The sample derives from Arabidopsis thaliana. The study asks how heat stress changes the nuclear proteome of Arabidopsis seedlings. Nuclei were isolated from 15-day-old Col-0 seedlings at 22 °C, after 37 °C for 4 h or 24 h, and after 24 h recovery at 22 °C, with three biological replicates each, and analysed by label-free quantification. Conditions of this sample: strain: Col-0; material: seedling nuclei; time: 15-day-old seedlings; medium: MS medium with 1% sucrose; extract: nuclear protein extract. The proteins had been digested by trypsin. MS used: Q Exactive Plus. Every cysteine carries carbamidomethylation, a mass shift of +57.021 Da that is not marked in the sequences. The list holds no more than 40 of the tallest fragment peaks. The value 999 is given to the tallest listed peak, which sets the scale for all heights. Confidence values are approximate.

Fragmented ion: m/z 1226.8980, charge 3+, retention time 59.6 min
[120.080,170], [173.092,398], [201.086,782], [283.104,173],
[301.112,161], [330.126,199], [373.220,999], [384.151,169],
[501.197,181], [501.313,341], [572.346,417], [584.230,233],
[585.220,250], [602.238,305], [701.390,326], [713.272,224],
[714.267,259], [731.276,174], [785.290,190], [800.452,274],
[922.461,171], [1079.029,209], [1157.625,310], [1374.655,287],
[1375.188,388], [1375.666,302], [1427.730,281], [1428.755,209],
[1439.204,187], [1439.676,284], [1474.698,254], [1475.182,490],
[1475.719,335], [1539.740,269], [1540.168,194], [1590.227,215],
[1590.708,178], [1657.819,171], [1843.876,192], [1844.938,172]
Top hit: AEEGNTEAESEEFVAEIADTEGNVEEVVEAKPTR
How sure: 99%
Elemental formula: C153H240N40O65
Matched intensity: 74%
Cleavages seen: 17 of 33
Precursor neutral mass: 3677.672 Da
Peak assignments:
373.220  y3
501.313  y4
572.346  y5
701.390  y6
800.452  y7
1157.625  y10
1427.730  y13
1657.819  y15
1843.876  y17
922.461  y17++
1079.029  y20++
1374.655  y25++
1439.204  y26++
1474.698  y27++
201.086  b2
330.126  b3
501.197  b5
602.238  b6
731.276  b7
1539.740  y14-NH3
584.230  b6-H2O
585.220  b6-NH3
713.272  b7-H2O
714.267  b7-NH3
785.290  b8-NH3
173.092  a2
283.104  int EGN-H2O
301.112  int EGN
120.080  imm(F)